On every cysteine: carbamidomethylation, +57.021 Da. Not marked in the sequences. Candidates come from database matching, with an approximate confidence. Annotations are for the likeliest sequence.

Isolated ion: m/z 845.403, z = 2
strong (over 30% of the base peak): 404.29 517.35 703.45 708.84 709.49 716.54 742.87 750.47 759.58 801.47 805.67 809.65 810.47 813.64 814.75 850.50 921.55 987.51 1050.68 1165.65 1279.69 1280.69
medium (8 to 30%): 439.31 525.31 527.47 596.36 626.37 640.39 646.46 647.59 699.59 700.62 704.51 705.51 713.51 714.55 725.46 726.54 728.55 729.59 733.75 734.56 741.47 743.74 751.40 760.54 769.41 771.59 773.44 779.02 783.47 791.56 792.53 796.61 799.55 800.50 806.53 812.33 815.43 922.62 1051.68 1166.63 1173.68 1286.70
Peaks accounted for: 404.29 y3 +QTR, 517.35 y4 +I, 703.45 y5 +W, 850.50 y6 +F, 921.55 y7 +A, 1050.68 y8 +E, 1165.65 y9 +D, 1279.69 y10 +N, 708.84 y11^2+ +H, 759.58 y12^2+ +T, 525.31 b5, 769.41 b7 +DE, 987.51 b9 +AF, 1173.68 b10 +W, 1286.70 b11 +I, 640.39 b6 or y10^2+, 704.51 y5 iso1, 922.62 y7 iso1, 1051.68 y8 iso1, 1166.63 y9 iso1, 1280.69 y10 iso1
First choice: ATTHNDEAFWIQTR
ID confidence: secure, 99%
Modifications: none | Bond coverage: 10 of 13 | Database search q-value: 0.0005 | Measured neutral mass: 1688.791 Da

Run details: Recorded for this sample: organism: Mus musculus gut microbiota; material: stool; treatment: 15N-labelled diet; mixture: labelled sample plus unlabelled day 0 reference. For digestion, trypsin was used. Data were collected with CID fragmentation on LTQ Orbitrap Elite. Expect fragment mass errors of up to 0.5 m/z.